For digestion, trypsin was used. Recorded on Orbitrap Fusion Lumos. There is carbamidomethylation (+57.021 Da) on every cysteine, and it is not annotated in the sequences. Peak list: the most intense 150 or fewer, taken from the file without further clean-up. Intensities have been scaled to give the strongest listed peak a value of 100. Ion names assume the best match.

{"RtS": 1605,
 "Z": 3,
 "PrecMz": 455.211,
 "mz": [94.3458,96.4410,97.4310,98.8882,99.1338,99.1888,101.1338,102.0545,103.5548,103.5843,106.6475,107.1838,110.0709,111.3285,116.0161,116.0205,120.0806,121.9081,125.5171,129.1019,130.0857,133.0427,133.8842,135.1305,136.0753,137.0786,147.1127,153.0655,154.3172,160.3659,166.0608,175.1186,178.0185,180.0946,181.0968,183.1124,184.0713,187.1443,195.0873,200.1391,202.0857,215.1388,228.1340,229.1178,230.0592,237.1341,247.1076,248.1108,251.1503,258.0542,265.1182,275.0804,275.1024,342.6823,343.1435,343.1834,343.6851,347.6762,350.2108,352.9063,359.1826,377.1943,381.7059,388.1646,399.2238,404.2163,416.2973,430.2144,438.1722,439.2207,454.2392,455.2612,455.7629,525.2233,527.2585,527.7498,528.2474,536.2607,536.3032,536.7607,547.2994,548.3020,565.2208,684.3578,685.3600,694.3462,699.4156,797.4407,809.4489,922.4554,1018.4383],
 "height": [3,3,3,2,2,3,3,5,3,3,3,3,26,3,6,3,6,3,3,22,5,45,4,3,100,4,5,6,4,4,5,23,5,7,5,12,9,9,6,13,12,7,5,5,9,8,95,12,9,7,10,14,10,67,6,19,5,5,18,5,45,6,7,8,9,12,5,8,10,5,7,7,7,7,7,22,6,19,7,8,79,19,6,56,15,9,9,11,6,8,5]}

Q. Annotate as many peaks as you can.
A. 102.05 -> a1, 110.07 -> imm H, 133.04 -> imm C(cam), 136.08 -> imm Y, 137.08 -> imm Y 13C, 175.12 -> y1, 195.09 -> internal HG, 200.14 -> internal NL-CO, 228.13 -> internal NL, 251.15 -> internal LH, 265.12 -> a2, 275.08 -> internal CN, 275.10 -> b2-H2O, 342.68 -> y5(2+), 343.18 -> y5(2+) 13C, 343.69 -> y5(2+) 13C2, 359.18 -> y2-H2O, 377.19 -> y2, 388.16 -> internal CNL, 399.22 -> y6(2+), 525.22 -> internal CNLH, 527.75 -> y8-NH3(2+), 528.25 -> y8-NH3(2+) 13C, 536.26 -> y8(2+), 536.76 -> y8(2+) 13C, 547.30 -> y4, 548.30 -> y4 13C, 684.36 -> y5, 685.36 -> y5 13C, 797.44 -> y6

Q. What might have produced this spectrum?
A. EYCNLHGLW[Oxidation]R 90%